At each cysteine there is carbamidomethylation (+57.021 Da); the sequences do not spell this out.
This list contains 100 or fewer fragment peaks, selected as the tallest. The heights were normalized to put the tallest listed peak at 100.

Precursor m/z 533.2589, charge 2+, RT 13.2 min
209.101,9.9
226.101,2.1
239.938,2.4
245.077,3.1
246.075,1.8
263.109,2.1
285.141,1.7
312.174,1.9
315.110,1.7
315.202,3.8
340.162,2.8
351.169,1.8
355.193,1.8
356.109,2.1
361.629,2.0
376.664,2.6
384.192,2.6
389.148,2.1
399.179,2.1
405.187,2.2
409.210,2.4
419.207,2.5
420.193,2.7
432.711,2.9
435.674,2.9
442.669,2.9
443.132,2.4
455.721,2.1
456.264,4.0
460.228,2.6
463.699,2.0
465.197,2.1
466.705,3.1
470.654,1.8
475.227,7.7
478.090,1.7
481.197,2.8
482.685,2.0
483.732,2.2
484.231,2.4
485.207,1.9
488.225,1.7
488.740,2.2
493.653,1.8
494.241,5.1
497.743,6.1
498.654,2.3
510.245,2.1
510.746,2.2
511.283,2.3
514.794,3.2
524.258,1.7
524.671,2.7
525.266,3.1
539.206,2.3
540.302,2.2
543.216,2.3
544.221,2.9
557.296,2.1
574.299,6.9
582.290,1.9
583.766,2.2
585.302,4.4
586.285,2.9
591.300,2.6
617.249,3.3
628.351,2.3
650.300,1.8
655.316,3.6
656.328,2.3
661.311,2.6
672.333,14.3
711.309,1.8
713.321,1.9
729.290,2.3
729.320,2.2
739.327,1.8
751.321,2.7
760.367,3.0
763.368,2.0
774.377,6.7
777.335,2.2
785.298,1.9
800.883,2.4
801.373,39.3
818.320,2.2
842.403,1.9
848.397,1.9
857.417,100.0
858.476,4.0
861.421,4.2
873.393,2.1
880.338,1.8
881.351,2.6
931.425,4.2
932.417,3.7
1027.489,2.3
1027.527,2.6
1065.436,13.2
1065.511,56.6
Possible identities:
* AHPGEVCPAK	near certain
Modifications: only the fixed ones; Chemical formula: C45H72N14O14S; Calculated monoisotopic mass: 1064.5073 Da; Error: -3.8 ppm; Share of listed intensity explained: 43%
Fragment assignments: 315.202 is y3 | 475.227 is y4 | 574.299 is y5 | 760.367 is y7 | 857.417 is y8 | 497.743 is y9++ | 209.101 is b2 | 591.300 is b6 | 751.321 is b7 | 488.740 is y9-H2O++ | 524.258 is p-H2O++ | 1065.511 is p | 389.148 is int. EVC

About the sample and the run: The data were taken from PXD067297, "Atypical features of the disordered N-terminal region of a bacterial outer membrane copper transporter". The sample is from Caulobacter vibrioides NA1000. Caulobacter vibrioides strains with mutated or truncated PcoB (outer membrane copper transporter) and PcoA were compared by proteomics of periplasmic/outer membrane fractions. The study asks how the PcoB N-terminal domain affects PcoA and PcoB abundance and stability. Sample details: strain: NA1000; medium: PYE. Cleavage enzyme: trypsin. Instrument: timsTOF Pro.